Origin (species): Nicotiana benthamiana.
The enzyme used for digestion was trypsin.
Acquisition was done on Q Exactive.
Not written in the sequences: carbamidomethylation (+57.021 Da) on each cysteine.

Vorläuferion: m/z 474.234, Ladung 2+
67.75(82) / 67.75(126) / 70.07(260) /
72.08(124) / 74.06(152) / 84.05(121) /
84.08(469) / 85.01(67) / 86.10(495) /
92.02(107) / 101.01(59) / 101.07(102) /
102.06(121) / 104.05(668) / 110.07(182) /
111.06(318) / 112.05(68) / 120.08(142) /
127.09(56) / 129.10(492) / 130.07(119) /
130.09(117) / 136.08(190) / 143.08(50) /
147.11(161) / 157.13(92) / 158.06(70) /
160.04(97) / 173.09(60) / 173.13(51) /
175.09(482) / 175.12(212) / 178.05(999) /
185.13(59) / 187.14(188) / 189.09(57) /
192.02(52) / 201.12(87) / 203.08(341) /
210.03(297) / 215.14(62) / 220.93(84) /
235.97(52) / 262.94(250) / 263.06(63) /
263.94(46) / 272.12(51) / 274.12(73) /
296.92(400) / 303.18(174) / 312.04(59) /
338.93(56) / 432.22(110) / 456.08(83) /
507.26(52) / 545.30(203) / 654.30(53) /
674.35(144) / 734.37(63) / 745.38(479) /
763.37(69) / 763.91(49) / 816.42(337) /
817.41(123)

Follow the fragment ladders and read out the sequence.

Taking the precursor at m/z 474.234 with its charge of 2+, we get a neutral mass of 946.453 Da.

y ladder as read from the C-terminus, with water plus a proton (19.018) as the base:
y1 175.12: +156.10 = R
y2 303.18: +128.06 = Q
y3 432.22: +129.04 = E
y4 545.30: +113.08 = L/I
y5 674.35: +129.05 = E
y6 745.38: +71.03 = A
y7 816.42: +71.04 = A
From the final y ion to the full peptide (MH+): 131.04 = M

Starting from a proton (1.007), the b series reads from the N-terminus:
b2 203.08: +202.07 = a gap consistent with A + M, or D + S
b3 274.12: +71.04 = A

The peptide that matches is MAAELEQR, with a calculated mass of 946.454 Da. The ladders do not distinguish L from I.

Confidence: 99%
Ions assigned: 84.05 E-H2O immonium, 86.10 L/I immonium, 101.07 Q immonium, 102.06 E immonium, 104.05 M immonium, 175.09 a2+, 175.12 y1+, 203.08 b2+, 272.12 internal AAE, 274.12 b3+, 303.18 y2+, 432.22 y3+, 545.30 y4+, 674.35 y5+, 745.38 y6+, 816.42 y7+